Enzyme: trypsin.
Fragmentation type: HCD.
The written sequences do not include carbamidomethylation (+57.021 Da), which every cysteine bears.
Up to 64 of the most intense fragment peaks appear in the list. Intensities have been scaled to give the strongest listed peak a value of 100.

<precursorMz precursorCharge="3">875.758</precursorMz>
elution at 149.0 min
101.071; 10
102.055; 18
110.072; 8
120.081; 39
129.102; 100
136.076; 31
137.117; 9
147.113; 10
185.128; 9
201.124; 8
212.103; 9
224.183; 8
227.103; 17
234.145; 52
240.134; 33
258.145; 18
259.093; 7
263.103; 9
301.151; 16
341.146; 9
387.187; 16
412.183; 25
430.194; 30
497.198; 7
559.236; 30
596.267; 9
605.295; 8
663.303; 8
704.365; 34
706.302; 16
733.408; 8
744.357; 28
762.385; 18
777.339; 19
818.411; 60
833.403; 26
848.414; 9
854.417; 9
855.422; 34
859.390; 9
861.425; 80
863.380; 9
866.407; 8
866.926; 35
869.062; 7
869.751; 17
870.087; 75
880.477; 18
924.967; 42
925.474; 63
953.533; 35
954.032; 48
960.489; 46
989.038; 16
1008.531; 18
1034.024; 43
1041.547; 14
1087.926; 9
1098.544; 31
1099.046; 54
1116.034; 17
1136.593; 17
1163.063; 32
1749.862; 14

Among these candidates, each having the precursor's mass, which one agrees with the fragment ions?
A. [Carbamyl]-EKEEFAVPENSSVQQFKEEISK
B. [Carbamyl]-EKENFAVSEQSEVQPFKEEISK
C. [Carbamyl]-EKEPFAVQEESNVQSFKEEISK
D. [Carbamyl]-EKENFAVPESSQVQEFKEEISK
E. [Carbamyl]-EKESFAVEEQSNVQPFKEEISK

[Carbamyl]-EKEEFAVPENSSVQQFKEEISK, option A.

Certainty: fairly confident
Interpreted peaks: y1 (147.113) | y2 (234.145) | y6 (733.408) | y7 (880.477) | y8 (1008.531) | y9 (1136.593) | y13^2+ (762.385) | y15 (1749.862) | y16^2+ (924.967) | y17^2+ (960.489) | y18^2+ (1034.024) | y19^2+ (1098.544) | y20^2+ (1163.063) | y21^3+ (818.411) | b2 (301.151) | b3 (430.194) | b4 (559.236) | b5 (706.302) | b6 (777.339) | y1-H2O (129.102) | y15-NH3^2+ (866.926) | b3-H2O (412.183) | b7-NH3 (859.390) | parent-H2O^3+ (869.751) | parent-NH3^3+ (870.087) | int IS (201.124) | int PE (227.103) | int KE-H2O (240.134) | int KE (258.145) | int EE (259.093) | int PEN (341.146) | int KEE (387.187) | imm. Q (101.071) | imm. E (102.055) | imm. F (120.081) | y16^2+ isotope (925.474) | y19^2+ isotope (1099.046)